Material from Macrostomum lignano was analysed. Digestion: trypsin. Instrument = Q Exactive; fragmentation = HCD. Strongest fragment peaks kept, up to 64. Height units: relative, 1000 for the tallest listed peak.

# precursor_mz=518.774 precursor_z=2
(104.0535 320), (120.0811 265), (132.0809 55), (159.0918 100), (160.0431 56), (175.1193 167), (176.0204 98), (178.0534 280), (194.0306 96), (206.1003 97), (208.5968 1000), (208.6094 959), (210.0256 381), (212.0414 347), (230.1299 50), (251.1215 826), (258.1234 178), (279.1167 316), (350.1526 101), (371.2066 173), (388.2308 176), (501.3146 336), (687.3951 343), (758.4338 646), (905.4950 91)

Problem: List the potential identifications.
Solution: MFAWLVNR, probability 99%

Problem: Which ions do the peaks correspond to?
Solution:
a2: 251.1215
y6: 758.4338
y5: 687.3951
y4: 501.3146
imm(M): 104.0535
b2: 279.1167
imm(F): 120.0811
internal AW: 258.1234
y3: 388.2308
y3-NH3: 371.2066
y1: 175.1193
b3: 350.1526
imm(W): 159.0918
y7: 905.4950
internal AW-CO: 230.1299

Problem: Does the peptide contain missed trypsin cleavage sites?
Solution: Zero missed sites.

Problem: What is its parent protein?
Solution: Myosin heavy chain (BOX15_Mlig030327g1, A0A267EE99), residues 436 to 443 (not unique: other genes encoding it, 4).

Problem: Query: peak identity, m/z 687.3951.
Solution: The ion y5 accounts for m/z 687.3951: the last 5 residues (WLVNR), charge 1+.